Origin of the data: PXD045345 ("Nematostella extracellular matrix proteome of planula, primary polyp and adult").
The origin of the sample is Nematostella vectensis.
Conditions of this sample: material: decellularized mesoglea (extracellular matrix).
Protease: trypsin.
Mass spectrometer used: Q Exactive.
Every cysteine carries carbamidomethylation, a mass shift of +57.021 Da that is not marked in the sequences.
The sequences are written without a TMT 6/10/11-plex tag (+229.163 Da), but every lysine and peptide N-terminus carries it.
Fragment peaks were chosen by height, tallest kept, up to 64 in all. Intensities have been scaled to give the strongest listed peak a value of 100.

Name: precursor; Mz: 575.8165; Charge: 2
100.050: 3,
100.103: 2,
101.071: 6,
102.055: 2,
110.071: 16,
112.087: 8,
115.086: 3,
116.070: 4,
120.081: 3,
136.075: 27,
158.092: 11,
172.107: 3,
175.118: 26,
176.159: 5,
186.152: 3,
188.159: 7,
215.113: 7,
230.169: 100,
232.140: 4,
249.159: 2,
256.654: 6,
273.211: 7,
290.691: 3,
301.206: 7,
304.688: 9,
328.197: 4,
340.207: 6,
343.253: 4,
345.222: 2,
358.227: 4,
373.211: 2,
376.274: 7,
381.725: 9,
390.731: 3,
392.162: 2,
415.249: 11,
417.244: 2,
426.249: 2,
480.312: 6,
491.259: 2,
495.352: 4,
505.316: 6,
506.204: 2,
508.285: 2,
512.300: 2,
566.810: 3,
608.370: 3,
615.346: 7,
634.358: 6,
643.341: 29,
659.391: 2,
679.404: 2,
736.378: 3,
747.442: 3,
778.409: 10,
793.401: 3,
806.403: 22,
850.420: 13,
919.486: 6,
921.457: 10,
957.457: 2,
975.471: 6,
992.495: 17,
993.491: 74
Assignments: {"112.087": "Imm-R-NH3", "136.075": "Imm-Y", "158.092": "y1-NH3", "175.118": "y1", "215.113": "y2-NH3", "230.169": "tag ion", "232.140": "y2", "273.211": "a1", "301.206": "b1", "328.197": "y3-NH3", "345.222": "y3", "358.227": "b2", "392.162": "PMY internal", "415.249": "b3", "491.259": "y4-NH3", "508.285": "y4", "512.300": "b4", "566.810": "precursor-H2O^2", "615.346": "a5", "643.341": "b5", "736.378": "y6", "778.409": "a6", "793.401": "y7", "806.403": "b6", "850.420": "y8", "919.486": "b7"}
Peptide: AGGPMYLGR (almost certain, 99%)
Modified residues: only the fixed ones; Calculated monoisotopic mass: 1149.6168 Da; Matched intensity: 56%; Bond coverage: 8 of 8; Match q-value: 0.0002; Source protein: Multifunctional fusion protein (NEMVEDRAFT_v1g186547, A7S7A5); Protein positions: 522-530; Taxon: Nematostella vectensis; Measured neutral mass: 1149.618 Da